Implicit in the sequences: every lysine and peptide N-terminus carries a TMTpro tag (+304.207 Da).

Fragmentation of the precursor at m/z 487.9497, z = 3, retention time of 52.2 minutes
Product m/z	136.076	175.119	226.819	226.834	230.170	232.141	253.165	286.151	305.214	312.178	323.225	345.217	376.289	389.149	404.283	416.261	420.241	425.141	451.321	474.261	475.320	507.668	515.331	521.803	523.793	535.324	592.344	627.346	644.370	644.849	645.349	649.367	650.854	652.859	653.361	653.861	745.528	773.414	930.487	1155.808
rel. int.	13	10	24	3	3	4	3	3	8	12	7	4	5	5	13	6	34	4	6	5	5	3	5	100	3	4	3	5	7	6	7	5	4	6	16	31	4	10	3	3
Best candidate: DLREEVLAGR
Conf.: 0.99
PTMs: only the fixed ones; Monoisotopic mass: 1460.8272 Da; Precursor mass error: +0.1 ppm; Share of listed intensity explained: 52%; Bond coverage: 7 of 9; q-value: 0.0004
Assignments:
521.803  y9++
420.241  b1
175.119  y1
773.414  y7
305.214  tag ion
644.370  y6
416.261  y4
474.261  b5++
515.331  y5
627.346  y6-NH3
232.141  y2
345.217  b3++
286.151  y3-NH3
523.793  b6++
930.487  b5-NH3

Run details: enzyme=trypsin. MS instrument: Orbitrap Fusion Lumos.